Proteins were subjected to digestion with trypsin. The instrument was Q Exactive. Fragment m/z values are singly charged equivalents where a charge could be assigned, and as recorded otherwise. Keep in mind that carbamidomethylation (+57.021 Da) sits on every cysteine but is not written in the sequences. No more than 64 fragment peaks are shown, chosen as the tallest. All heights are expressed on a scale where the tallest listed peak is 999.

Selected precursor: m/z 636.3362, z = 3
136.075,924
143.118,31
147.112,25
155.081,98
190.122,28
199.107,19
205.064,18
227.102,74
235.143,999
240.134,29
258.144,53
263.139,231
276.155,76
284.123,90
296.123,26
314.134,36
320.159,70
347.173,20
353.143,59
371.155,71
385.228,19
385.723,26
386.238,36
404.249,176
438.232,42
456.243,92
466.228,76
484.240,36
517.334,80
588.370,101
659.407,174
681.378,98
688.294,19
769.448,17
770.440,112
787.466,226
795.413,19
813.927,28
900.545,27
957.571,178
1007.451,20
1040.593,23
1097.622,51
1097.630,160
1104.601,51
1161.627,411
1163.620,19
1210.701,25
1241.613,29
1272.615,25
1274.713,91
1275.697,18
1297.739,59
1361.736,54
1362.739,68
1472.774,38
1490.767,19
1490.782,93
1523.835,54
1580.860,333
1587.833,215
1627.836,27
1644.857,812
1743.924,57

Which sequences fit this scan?
YVGPESIGM(+15.99)GIQAAIKEK (firm, 99%)

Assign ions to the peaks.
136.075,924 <immonium Y>
143.118,31 <?>
147.112,25 <y1>
155.081,98 <internal GP>
190.122,28 <?>
199.107,19 <internal PE-CO>
205.064,18 <internal GM(+15.99)>
227.102,74 <internal PE>
235.143,999 <a2>
240.134,29 <?>
258.144,53 <y2-H2O>
263.139,231 <b2>
276.155,76 <y2>
284.123,90 <internal GPE>
296.123,26 <internal PES-H2O>
314.134,36 <internal PES>
320.159,70 <b3>
347.173,20 <?>
353.143,59 <?>
371.155,71 <internal GPES>
385.228,19 <y7-H2O^2>
385.723,26 <y7-NH3^2>
386.238,36 <y3-H2O>
404.249,176 <y3>
438.232,42 <?>
456.243,92 <?>
466.228,76 <?>
484.240,36 <internal PESIG>
517.334,80 <y4>
588.370,101 <y5>
659.407,174 <y6>
681.378,98 <y13^2>
688.294,19 <?>
769.448,17 <y7-H2O>
770.440,112 <y7-NH3>
787.466,226 <y7>
795.413,19 <?>
813.927,28 <y16-H2O^2>
900.545,27 <y8>
957.571,178 <y9>
1007.451,20 <b10>
1040.593,23 <?>
1097.622,51 <?>
1097.630,160 <y11-CH4SO>
1104.601,51 <y10>
1161.627,411 <y11>
1163.620,19 <?>
1210.701,25 <?>
1241.613,29 <?>
1272.615,25 <?>
1274.713,91 <y12>
1275.697,18 <?>
1297.739,59 <y13-CH4SO>
1361.736,54 <y13>
1362.739,68 <y13+i>
1472.774,38 <y14-H2O>
1490.767,19 <?>
1490.782,93 <y14>
1523.835,54 <y15-CH4SO>
1580.860,333 <y16-CH4SO>
1587.833,215 <y15>
1627.836,27 <y16-NH3>
1644.857,812 <y16>
1743.924,57 <y17>